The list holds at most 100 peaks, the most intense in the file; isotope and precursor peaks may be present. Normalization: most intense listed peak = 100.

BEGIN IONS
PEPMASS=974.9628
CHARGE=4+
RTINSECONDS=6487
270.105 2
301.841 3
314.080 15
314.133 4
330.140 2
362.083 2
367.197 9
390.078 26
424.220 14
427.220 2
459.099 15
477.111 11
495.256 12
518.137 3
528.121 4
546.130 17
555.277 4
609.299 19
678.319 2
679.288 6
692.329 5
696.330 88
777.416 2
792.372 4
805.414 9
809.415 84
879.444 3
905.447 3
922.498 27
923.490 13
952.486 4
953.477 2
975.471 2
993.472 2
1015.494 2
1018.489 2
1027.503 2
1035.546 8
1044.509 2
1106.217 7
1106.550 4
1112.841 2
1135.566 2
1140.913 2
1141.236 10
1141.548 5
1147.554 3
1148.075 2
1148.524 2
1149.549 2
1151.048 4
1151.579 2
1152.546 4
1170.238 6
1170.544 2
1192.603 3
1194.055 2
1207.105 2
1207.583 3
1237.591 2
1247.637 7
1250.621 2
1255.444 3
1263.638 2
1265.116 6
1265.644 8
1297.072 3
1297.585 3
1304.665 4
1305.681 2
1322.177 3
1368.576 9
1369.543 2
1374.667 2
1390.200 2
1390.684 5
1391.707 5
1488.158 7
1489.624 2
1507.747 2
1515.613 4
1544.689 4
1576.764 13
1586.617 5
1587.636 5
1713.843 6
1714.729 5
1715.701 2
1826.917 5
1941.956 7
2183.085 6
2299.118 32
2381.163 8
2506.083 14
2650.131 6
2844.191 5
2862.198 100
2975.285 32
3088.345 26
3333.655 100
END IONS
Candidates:
- C(pyrocam)DMSSPTDIQHLFAQLQDLHGQSGPDILISNAGYGK (confidence 70%)
Observed mass: 3895.822 Da
Matched peaks: 367.197 y3; 424.220 y4; 495.256 y5; 609.299 y6; 696.330 y7; 809.415 y8; 922.498 y9; 1247.637 y12; 1304.665 y13; 1391.707 y14; 1576.764 y16; 1713.843 y17; 1826.917 y18; 1941.956 y19; 2183.085 y21; 1265.116 y24 2+; 1390.200 y26 2+; 3333.655 y31; 1140.913 y32 3+; 390.078 b3; 477.111 b4; 1255.444 b11; 1368.576 b12; 1515.613 b13; 1714.729 b15; 2506.083 b22; 1297.072 b23 2+; 2650.131 b24; 2862.198 b26; 2975.285 b27; 1488.158 b27 2+; 3088.345 b28; 1544.689 b28 2+; 678.319 y7-H2O; 679.288 y7-NH3; 792.372 y8-NH3; 1374.667 y14-NH3; 905.447 y18-NH3 2+; 1147.554 y22-NH3 2+; 459.099 b4-H2O; 546.130 b5-H2O; 2844.191 b26-H2O; 362.083 a3; 270.105 internal GPD; 314.133 internal PTD; 330.140 internal GQSG; 555.277 internal PTDIQ; 692.329 internal PTDIQH

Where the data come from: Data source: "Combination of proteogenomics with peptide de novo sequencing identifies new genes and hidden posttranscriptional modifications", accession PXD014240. Sample: Sordaria macrospora. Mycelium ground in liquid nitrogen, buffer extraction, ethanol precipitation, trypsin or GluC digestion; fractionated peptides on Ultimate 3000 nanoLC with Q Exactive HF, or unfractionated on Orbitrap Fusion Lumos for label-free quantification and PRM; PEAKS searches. Sample conditions: strain: R19027 (wild type); genotype: wild type; genome: PRJNA391581; material: mycelium; time: 7 days; medium: BMM liquid medium; method: trypsin digestion, pH 8. The protease used was trypsin.